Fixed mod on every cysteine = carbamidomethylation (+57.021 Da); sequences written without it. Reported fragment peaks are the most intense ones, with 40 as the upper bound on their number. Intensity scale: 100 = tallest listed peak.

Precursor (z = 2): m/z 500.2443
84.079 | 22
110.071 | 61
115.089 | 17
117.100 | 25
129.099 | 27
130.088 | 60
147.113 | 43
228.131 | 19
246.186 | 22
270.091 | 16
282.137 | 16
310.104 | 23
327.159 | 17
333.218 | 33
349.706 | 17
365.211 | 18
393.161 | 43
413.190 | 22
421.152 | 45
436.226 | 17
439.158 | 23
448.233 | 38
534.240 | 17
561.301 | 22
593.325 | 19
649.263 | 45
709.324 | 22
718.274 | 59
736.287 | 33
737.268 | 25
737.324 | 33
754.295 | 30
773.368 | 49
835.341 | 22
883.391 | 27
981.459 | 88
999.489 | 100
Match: EGDHLDSVK - 99%
Chemical formula: C41H66N12O17; Calculated monoisotopic mass: 998.4669 Da; Intensity explained: 53%; Backbone bonds with an ion: 6 of 8; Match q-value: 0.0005; Source protein: Sister chromatid cohesion protein PDS5 homolog B-A-like isoform X1 (XB22065621.L, A0A8J0VN95); Residues: 31-39; Precursor neutral mass: 998.474 Da; Residues whose order the peaks leave open: E1-D3
Ions assigned: imm K-NH3 at 84.08; imm H at 110.07; y1-H2O at 129.10; y1-NH3 at 130.09; y1 at 147.11; y2 at 246.19; y3 at 333.22; y6^2 at 349.71; b4-H2O at 421.15; b4 at 439.16; y4 at 448.23; b5-H2O at 534.24; b6-H2O at 649.26; b7-H2O at 736.29; b7 at 754.30; b8-H2O at 835.34; parent at 999.49

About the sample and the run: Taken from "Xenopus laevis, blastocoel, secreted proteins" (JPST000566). Sampled organism(s): Xenopus laevis. Digestion protease: trypsin.